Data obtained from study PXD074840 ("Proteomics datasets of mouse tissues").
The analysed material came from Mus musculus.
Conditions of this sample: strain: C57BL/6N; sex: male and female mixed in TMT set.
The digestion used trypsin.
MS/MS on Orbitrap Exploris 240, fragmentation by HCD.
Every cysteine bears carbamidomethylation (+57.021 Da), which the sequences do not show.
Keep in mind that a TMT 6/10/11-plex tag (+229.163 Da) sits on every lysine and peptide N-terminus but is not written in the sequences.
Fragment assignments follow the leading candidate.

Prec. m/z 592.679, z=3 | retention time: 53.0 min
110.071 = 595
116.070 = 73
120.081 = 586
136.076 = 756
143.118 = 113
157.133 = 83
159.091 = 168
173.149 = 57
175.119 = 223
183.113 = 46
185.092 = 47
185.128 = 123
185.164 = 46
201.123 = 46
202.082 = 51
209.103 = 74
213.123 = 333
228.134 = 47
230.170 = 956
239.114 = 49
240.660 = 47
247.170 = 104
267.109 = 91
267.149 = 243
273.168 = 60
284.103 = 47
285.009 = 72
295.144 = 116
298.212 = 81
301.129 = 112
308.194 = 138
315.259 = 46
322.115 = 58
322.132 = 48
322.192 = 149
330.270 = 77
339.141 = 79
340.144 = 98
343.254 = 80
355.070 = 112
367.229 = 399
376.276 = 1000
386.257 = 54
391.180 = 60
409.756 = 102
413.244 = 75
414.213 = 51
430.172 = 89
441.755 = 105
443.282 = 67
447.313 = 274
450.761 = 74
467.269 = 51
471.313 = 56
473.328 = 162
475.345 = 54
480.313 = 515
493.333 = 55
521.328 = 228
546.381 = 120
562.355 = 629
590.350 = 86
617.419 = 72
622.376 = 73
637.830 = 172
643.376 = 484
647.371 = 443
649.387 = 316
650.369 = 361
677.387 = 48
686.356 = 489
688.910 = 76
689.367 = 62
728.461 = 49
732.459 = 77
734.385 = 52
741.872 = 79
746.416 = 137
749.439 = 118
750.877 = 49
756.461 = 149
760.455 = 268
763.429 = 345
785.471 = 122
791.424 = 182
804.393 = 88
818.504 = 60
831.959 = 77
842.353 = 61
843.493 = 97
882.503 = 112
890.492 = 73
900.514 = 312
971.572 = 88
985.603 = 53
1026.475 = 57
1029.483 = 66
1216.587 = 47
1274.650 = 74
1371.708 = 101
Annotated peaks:
| m/z | ion |
|---|---|
| 376.28 | y1+ |
| 562.36 | y2+ |
| 649.39 | y3+ |
| 763.43 | y4+ |
| 467.27 | y6++ |
| 367.23 | b1+ |
| 480.31 | b2+ |
| 240.66 | b2++ |
| 643.38 | b3+ |
| 322.19 | b3++ |
| 756.46 | b4+ |
| 843.49 | b5+ |
| 900.51 | b6+ |
| 450.76 | b6++ |
| 273.17 | y2-NH3++ |
| 413.24 | b5-H2O++ |
| 882.50 | b6-H2O+ |
| 441.76 | b6-H2O++ |
| 728.46 | a4+ |
| 183.11 | int LS-H2O |
| 201.12 | int LS |
| 202.08 | int NS |
| 228.13 | int IN |
| 110.07 | immonium H |
| 136.08 | immonium Y |
| 159.09 | immonium W |
| 230.17 | tag ion |
Best candidate: HIYLSGINSWK (0.99)
Modifications: only the fixed ones | Calculated monoisotopic mass: 1775.0136 Da | Intensity explained: 47% | From protein: Carnitine O-palmitoyltransferase 1, muscle isoform (Cpt1b, Q924X2) | Residues: 30-40 | Organism: Mus musculus | Precursor neutral mass: 1775.015 Da | Residues the ladder does not order: none